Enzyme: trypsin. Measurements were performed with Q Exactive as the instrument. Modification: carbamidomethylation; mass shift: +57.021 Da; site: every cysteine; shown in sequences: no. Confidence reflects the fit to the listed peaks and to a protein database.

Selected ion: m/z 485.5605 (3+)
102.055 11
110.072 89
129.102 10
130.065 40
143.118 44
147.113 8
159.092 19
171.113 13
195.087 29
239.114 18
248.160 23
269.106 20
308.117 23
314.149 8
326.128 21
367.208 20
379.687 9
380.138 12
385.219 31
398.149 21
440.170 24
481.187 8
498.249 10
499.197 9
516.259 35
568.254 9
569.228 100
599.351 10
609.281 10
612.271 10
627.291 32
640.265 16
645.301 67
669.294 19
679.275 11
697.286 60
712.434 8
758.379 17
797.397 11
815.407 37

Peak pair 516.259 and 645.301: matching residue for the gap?
The observed gap, 129.042, agrees with the residue mass of glutamate (E), 129.043.

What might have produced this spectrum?
HGMWGAGLEMHTK
Posterior probability: 99%
Other candidates: none close

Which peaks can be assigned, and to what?
m/z 102.055: imm. E
m/z 110.072: imm. H
m/z 129.102: y_1-H2O
m/z 143.118: int(GL-CO)
m/z 147.113: y_1
m/z 159.092: imm. W
m/z 171.113: int(GL)
m/z 195.087: b_2
m/z 239.114: int(HT)
m/z 248.160: y_2
m/z 269.106: int(MH)
m/z 308.117: b_3-H2O
m/z 314.149: y_5-H2O++
m/z 326.128: b_3
m/z 367.208: y_3-H2O
m/z 380.138: int(EMH-H2O)
m/z 385.219: y_3
m/z 398.149: int(EMH)
m/z 498.249: y_4-H2O
m/z 499.197: int(EMHT)
m/z 516.259: y_4
m/z 569.228: b_5
m/z 612.271: a_6
m/z 627.291: y_5-H2O
m/z 640.265: b_6
m/z 645.301: y_5
m/z 669.294: a_7
m/z 679.275: b_7-H2O
m/z 697.286: b_7
m/z 758.379: y_6
m/z 797.397: y_7-H2O
m/z 815.407: y_7